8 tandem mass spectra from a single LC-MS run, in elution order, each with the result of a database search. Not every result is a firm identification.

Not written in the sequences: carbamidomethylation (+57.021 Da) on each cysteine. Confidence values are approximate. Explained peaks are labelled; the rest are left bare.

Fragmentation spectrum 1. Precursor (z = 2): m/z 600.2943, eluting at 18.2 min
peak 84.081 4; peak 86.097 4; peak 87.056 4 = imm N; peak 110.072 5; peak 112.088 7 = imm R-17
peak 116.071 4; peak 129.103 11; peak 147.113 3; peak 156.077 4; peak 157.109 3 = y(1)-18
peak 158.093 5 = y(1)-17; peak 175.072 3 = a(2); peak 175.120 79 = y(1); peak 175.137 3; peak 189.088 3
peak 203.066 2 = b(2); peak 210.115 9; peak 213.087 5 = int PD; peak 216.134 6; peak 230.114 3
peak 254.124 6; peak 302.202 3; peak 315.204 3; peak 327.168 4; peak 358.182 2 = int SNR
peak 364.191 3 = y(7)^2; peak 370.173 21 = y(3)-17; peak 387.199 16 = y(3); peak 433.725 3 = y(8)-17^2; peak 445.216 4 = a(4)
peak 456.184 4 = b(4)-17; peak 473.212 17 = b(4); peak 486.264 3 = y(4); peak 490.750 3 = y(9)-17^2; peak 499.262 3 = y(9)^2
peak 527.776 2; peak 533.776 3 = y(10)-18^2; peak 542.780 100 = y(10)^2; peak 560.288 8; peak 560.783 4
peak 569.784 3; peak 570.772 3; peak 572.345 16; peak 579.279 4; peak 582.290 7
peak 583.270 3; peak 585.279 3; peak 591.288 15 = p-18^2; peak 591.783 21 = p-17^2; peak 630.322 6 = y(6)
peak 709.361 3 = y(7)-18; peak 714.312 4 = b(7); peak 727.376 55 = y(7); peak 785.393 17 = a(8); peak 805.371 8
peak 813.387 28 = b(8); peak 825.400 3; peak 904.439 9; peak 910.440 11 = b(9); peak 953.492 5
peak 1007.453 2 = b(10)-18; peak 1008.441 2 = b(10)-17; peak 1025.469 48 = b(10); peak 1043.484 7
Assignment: DSNRPSGVPDR
ID confidence: leaning, 75%

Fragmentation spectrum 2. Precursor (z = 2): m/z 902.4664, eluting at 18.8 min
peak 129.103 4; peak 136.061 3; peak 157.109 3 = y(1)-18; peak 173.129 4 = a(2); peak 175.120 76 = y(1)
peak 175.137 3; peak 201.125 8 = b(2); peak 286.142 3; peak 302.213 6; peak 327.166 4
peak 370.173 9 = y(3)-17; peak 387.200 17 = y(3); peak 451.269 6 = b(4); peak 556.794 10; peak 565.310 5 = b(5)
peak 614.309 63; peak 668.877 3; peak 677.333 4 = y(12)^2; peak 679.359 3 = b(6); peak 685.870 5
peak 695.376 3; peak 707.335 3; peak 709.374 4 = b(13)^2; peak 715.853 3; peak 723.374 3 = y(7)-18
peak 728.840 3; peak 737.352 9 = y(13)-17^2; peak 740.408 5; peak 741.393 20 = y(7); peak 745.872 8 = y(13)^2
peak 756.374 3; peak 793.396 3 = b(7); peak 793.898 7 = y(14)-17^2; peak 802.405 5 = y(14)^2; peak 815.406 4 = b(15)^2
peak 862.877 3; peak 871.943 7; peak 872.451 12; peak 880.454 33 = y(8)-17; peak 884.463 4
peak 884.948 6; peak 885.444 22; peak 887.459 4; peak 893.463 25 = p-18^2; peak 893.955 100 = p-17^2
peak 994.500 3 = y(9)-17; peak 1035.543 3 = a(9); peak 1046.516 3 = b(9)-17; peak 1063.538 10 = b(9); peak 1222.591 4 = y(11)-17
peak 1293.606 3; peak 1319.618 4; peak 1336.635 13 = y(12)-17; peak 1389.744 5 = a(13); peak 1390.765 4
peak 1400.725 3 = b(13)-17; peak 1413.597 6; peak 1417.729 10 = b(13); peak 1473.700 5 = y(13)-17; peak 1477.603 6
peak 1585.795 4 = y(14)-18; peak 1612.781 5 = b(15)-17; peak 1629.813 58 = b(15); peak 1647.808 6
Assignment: TVIHNNNNRPSGIPDR
ID confidence: leaning, 75%

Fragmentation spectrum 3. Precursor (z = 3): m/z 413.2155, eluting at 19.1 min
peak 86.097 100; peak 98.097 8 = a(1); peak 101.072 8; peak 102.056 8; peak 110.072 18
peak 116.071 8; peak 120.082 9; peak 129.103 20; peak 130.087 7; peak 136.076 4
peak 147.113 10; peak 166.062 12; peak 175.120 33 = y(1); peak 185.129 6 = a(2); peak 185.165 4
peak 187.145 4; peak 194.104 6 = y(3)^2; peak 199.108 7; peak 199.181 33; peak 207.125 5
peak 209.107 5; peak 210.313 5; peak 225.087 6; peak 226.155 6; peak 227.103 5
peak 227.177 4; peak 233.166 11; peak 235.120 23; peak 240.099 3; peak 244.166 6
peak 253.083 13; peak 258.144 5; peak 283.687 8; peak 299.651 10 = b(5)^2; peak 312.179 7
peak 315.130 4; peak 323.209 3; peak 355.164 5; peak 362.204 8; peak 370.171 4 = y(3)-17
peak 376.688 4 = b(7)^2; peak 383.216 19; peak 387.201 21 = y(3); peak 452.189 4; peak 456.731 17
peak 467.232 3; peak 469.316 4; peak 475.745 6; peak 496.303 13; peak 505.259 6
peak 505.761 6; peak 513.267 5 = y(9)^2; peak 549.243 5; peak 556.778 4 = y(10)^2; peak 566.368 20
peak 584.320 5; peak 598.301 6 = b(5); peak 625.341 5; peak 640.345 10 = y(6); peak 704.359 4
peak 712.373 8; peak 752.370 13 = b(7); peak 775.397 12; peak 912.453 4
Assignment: (+26)-VSNRDPGVPDR
ID confidence: leaning, 80%

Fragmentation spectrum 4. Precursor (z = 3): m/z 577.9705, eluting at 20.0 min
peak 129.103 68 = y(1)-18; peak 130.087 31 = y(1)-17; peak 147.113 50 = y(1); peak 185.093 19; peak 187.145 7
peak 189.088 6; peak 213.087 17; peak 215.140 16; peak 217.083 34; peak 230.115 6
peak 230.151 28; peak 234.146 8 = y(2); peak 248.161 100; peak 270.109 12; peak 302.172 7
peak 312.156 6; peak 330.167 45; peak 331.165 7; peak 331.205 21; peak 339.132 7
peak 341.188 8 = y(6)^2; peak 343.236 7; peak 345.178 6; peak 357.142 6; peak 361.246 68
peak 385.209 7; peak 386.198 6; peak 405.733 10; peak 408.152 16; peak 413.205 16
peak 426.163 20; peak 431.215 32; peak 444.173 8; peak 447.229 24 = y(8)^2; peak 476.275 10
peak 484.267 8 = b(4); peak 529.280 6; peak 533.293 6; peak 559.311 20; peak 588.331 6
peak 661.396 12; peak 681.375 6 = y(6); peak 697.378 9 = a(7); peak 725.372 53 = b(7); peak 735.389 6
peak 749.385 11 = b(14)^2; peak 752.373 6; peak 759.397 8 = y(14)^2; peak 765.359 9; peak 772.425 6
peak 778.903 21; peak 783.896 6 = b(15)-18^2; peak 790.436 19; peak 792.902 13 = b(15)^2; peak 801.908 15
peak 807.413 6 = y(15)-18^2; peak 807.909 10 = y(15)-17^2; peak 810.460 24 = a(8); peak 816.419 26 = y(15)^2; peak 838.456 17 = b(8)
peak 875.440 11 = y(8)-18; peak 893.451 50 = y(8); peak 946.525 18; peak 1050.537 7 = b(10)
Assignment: VNNRPSGIPDRFSGSK as its M+1 isotope
ID confidence: confident, 99%
Calculated monoisotopic mass: 1729.8860 Da
Order not shown by the fragments: N3-R4, P5-G7, P9-D10, R11-G14

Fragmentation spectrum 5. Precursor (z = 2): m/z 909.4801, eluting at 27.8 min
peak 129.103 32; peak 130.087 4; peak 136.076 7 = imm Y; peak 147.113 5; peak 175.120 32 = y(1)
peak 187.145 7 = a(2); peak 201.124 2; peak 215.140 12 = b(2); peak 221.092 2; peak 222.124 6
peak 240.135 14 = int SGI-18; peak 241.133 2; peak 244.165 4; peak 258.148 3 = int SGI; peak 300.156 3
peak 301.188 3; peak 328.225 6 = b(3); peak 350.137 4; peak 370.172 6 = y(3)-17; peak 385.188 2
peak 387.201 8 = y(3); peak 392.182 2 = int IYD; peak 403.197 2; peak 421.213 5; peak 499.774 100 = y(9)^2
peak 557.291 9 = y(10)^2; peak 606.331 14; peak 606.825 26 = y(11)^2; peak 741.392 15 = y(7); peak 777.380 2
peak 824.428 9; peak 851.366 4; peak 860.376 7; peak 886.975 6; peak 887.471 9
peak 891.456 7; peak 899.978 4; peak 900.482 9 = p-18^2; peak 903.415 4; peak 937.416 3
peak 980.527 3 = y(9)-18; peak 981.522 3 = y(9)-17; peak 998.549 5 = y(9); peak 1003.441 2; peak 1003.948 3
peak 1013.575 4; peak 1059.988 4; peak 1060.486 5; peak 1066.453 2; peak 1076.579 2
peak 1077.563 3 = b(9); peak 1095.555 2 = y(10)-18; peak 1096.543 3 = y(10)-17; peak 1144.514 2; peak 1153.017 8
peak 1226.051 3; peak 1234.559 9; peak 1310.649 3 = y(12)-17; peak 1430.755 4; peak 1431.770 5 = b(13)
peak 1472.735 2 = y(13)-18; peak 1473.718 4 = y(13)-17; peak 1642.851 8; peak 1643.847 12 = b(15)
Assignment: TLIYDVN(deam)TRPSGIPDR
ID confidence: confident, 99%
Calculated monoisotopic mass: 1816.9319 Da
Precursor mass error: +7.5 ppm
Order not shown by the fragments: T1-L2, Y4-D5, T8-R9, P10-I13, P14-D15

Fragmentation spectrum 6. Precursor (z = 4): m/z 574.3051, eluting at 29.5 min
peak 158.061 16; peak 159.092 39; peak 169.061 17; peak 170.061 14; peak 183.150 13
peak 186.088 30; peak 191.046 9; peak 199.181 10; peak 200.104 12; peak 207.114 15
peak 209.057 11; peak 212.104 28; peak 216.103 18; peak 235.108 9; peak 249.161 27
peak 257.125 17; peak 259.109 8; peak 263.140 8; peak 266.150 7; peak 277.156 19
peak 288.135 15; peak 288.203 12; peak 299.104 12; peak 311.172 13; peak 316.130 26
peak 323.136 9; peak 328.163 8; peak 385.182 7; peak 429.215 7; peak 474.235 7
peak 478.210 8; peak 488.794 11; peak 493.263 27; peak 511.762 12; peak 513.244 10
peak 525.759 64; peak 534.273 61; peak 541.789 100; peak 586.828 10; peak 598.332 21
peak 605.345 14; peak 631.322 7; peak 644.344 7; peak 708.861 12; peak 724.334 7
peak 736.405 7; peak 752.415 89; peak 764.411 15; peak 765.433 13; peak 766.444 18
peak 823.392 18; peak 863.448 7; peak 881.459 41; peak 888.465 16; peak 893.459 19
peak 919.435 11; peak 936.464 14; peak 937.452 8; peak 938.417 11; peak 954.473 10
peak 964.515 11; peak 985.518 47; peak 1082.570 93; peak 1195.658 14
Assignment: no confident match

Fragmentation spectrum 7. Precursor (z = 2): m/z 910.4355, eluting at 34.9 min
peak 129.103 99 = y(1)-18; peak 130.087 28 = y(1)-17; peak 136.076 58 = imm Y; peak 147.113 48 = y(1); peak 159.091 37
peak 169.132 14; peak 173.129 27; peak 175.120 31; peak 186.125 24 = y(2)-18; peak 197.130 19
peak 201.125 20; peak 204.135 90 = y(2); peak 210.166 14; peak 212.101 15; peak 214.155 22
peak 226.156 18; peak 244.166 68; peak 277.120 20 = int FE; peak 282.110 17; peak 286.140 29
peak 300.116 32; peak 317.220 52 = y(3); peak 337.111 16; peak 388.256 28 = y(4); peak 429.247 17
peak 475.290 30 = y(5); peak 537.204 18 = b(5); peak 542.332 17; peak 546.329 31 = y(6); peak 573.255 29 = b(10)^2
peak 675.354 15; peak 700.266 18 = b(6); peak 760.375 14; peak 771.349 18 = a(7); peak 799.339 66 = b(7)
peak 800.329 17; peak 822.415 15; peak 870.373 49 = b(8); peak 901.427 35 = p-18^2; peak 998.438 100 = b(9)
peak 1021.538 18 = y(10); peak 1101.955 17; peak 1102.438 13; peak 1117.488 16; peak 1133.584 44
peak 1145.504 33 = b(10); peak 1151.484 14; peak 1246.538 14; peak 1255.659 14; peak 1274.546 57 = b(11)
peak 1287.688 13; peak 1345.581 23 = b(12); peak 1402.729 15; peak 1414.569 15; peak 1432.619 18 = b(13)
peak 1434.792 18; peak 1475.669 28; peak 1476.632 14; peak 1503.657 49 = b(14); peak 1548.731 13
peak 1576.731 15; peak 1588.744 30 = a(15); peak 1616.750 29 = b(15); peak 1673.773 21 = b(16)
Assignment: EGGRDYVAQFEASALGK plus a sodium ion in place of a proton (+21.982 Da), site not determined
ID confidence: fairly confident, 85%

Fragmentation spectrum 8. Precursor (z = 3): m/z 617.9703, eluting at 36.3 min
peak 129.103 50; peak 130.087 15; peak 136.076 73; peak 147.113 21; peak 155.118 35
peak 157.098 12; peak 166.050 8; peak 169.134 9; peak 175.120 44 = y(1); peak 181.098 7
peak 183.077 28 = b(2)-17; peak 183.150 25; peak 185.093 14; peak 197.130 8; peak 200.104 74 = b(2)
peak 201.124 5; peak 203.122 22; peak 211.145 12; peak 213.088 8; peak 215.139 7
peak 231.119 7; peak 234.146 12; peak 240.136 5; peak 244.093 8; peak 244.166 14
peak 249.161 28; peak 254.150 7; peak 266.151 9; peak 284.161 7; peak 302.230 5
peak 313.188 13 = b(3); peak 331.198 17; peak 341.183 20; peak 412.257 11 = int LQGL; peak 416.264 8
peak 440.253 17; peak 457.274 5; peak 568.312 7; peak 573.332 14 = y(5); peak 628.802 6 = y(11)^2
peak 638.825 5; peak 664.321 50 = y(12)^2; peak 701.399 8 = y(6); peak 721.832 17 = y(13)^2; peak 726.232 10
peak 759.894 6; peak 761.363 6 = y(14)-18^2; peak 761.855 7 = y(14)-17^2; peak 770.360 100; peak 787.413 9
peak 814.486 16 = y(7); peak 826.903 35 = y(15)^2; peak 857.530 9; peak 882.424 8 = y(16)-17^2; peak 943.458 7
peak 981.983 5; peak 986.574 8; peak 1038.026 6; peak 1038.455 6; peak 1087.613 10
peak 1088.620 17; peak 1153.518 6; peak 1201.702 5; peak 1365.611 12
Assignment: AQLPDASSMDLQGLIDR with a sodium ion in place of a proton (+21.982 Da); the site is not settled
ID confidence: fairly confident, 90%

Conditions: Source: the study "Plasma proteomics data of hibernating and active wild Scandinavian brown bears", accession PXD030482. Species sampled: Ursus arctos arctos. Sample conditions: material: blood plasma (EDTA); extract: 50K MWCO filter permeate. enzyme=trypsin. The mass spectrometer used was Q Exactive HF, with HCD as the fragmentation method.